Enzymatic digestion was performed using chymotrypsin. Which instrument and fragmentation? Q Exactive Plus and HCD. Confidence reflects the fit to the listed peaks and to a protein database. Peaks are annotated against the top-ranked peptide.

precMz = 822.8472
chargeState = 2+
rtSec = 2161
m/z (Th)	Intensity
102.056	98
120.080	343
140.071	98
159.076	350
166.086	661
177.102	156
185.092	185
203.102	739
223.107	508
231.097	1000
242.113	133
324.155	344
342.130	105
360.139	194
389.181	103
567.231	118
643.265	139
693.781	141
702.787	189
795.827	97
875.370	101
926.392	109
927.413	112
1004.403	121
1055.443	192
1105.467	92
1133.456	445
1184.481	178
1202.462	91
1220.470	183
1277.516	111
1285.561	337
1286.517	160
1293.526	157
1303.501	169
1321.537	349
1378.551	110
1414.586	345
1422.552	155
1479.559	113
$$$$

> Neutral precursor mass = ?
1643.680 Da, the result of (m/z minus 1.00728) times 2.

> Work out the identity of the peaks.
231.097: b2 | 203.102: a2 | 166.086: y1 | 223.107: y2 | 1133.456: b9 | 159.076: internal TG | 1321.537: b11 | 1414.586: y12 | 324.155: y3 | 120.080: imm. F | 1285.561: y11 | 360.139: b3 | 702.787: b12-H2O++ | 567.231: b9++ | 342.130: b3-H2O | 875.370: b7 | 102.056: imm. E | 1105.467: a9

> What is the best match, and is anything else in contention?
1. TEETEEREESTTGF	almost certain